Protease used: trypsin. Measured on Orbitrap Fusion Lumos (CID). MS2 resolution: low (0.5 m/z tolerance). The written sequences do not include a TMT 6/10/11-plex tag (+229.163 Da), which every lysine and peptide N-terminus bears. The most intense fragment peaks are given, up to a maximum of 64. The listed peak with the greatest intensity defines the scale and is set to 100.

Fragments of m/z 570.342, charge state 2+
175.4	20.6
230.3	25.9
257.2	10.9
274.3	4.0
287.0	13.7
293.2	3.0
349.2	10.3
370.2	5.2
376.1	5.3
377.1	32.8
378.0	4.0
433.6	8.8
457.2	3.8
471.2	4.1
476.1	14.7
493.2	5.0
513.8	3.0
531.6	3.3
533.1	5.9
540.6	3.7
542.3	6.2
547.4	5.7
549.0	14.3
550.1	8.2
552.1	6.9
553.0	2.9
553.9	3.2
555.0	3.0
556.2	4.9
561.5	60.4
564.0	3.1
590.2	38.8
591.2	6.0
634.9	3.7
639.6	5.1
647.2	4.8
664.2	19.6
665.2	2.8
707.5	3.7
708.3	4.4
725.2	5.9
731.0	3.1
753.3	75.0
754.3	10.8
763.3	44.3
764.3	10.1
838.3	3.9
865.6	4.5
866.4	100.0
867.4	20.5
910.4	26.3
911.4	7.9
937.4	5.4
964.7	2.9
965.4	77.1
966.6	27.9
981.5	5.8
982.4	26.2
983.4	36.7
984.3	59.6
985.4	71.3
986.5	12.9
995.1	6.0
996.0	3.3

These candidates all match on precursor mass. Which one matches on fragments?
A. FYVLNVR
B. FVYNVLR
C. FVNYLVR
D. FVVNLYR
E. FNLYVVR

The peptide is FVNYLVR (C). b and y ions matched in the spectrum: 8 for A, 8 for B, 11 for C, 6 for D and 6 for E.

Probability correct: 99%
Assignments: 866.4: b5; 965.4: b6; 753.3: b4; 561.5: prec-H2O²⁺; 763.3: y6; 590.2: b3; 377.1: b1; 966.6: b6 iso1; 867.4: b5 iso1; 664.2: y5; 476.1: b2; 754.3: b4 iso1; 349.2: a1; 764.3: y6 iso1; 591.2: b3 iso1; 533.1: y4-NH3; 937.4: a6; 370.2: y3-NH3; 647.2: y5-NH3; 378.0: b1 iso1; 665.2: y5 iso1